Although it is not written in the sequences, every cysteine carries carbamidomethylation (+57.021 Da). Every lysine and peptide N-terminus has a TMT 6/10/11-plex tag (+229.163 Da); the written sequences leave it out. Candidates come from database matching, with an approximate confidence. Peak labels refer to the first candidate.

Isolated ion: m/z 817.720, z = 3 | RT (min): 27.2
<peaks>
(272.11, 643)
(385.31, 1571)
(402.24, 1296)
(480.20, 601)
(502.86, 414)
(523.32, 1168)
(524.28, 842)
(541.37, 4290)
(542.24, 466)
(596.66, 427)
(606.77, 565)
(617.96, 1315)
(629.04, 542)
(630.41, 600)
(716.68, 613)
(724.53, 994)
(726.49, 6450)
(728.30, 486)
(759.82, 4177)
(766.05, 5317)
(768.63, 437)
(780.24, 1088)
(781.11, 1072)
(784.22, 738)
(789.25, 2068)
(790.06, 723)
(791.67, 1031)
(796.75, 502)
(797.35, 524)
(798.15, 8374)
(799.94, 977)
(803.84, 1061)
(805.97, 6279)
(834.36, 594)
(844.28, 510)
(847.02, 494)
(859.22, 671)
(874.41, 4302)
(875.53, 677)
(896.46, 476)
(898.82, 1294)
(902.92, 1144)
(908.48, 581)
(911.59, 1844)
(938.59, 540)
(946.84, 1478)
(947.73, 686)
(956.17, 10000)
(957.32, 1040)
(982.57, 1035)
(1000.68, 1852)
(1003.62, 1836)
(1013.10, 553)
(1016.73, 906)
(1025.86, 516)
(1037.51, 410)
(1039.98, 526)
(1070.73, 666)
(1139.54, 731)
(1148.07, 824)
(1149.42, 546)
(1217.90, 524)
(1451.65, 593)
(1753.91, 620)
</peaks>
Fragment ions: y2 at 272.11 | b2-NH3 at 385.31 | b2 at 402.24 | y4-H2O at 523.32 | y4 at 541.37 | y4 iso1 at 542.24 | y10++ at 617.96 | b4 at 630.41 | b11++ at 726.49 | y13++ at 789.25 | b13++ at 834.36 | y14++ at 847.02 | b6 at 874.41 | b6 iso1 at 875.53 | y7-NH3 at 896.46 | b14++ at 898.82 | y15++ at 911.59 | b15-H2O++ at 946.84 | b15++ at 956.17 | y8-H2O at 982.57 | y8 at 1000.68 | b7 at 1003.62 | y17-H2O++ at 1016.73 | y17++ at 1025.86 | b11 at 1451.65
Candidate sequences:
* GDVEEDETIPDSEQDIRPR with a sodium ion in place of a proton (+21.982 Da) (unlocalised) [90%]

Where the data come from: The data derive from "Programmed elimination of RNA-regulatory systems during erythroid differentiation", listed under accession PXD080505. Organisms in this study: Homo sapiens and Mus musculus. Protease for the digest: trypsin. MS2 fragmentation method: CID. Fragment tolerance: 0.5 m/z.